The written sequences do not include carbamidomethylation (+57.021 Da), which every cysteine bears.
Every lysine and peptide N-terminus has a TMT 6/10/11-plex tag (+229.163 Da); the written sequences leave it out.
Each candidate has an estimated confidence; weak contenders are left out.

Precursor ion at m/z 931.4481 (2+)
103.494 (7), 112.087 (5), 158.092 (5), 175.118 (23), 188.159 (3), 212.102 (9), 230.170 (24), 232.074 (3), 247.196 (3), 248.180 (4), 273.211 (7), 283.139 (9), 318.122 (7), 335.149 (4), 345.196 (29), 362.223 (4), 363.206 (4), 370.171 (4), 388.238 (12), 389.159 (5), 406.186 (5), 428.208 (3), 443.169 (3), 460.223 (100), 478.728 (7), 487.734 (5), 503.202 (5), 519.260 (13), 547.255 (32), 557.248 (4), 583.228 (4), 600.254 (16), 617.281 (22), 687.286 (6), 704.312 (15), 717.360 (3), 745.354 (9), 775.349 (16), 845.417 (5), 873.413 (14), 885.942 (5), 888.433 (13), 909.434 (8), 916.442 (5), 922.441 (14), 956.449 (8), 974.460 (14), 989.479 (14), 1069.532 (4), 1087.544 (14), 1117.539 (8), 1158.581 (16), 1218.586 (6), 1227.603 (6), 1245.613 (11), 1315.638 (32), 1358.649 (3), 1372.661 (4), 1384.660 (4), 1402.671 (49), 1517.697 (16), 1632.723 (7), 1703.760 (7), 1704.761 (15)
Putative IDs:
1. DDSPTQTLASPNACR: 0.99
PTMs: only the fixed ones; Elemental formula: C72[13C]4H125N22[15N]O29S; Theoretical neutral mass: 1860.8839 Da; Mass error: -1.2 ppm; From protein: TBC1 domain family member 15 (Tbc1d15, Q9CXF4); Position in protein: 653-667; Taxon: Mus musculus; Measured neutral mass: 1860.882 Da
Peaks accounted for: b2 (460.223), y13 (1402.671), b3 (547.255), y12 (1315.638), b1 (345.196), whole tag (230.170), y1 (175.118), y5 (617.281), y14 (1517.697), y5-NH3 (600.254), b9 (1158.581), y7 (775.349), y6 (704.312), y9 (989.479), b6 (873.413), b7 (974.460), precursor-H2O(2+) (922.441), b8 (1087.544), a3 (519.260), y8 (888.433), b10 (1245.613), internal-PNA (283.139), internal-PN (212.102), b5 (745.354), b7-H2O (956.449), y10 (1117.539), y2-NH3 (318.122), y11 (1218.586), y6-NH3 (687.286), b10-H2O (1227.603), y4-NH3 (503.202), y3-NH3 (389.159), a6 (845.417), imm(R-NH3) (112.087), y3 (406.186), y1-NH3 (158.092), y2 (335.149), b8-H2O (1069.532), internal-ASPN (370.171), y13-H2O (1384.660), a5 (717.360), internal-AC (232.074), internal-PNAC (443.169)

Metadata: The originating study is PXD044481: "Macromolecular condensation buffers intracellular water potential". The sample was obtained from Mus musculus. Sample conditions: material: primary lung fibroblasts; tmt channels: control, hypoosmotic, hyperosmotic, low temperature, high temperature (duplicates) mixed in one run. Digestion: trypsin. The measurements used Q Exactive as the mass spectrometer and HCD for fragmentation.